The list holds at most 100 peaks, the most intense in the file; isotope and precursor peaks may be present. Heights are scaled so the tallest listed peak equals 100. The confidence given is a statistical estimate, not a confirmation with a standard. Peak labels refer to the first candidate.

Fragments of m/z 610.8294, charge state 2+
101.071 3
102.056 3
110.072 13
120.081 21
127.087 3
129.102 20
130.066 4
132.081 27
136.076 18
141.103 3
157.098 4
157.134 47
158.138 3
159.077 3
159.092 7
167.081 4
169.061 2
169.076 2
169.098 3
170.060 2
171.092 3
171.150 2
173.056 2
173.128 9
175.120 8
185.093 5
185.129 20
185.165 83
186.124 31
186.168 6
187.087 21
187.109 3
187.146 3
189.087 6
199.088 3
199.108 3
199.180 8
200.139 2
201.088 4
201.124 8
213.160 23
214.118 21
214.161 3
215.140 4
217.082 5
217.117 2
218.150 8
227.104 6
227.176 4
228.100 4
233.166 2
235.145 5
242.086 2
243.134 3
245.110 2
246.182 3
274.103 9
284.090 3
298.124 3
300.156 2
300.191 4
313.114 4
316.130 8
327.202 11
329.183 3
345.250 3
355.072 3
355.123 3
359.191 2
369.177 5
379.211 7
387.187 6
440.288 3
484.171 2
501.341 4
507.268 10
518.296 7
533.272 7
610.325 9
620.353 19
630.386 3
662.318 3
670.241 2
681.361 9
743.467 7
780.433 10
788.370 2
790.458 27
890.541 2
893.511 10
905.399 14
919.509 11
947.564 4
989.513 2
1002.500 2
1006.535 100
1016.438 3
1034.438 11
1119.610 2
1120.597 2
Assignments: y2 +VK at 246.182 | y3 +V at 345.250 | y5 +GV at 501.341 | y6 +Q[Deamidated] at 630.386 | y7 +I at 743.467 | y8 +F at 890.541 | y9 +G at 947.564 | b2 +DG at 173.056 | b3 +T at 274.103 | y1-H2O at 129.102 | b4-H2O at 313.114 | immonium F at 120.081
Best match: DGTGFIQ[Deamidated]GVVVK
Certainty: highly likely
Molecular formula: C55H89N13O18
Calculated mass: 1219.6449 Da
Matched intensity: 9%
Bonds covered: 8 of 11
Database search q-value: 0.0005
Observed mass: 1219.644 Da

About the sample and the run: The specimen is from Bacillus subtilis subsp. subtilis str. 168. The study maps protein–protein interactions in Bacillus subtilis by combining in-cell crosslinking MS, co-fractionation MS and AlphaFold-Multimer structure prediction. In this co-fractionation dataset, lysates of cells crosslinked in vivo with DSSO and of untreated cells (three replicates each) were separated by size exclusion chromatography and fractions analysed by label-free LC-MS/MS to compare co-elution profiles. Sample conditions: strain: 168. Cleaved with trypsin. The measurements were made on Q Exactive.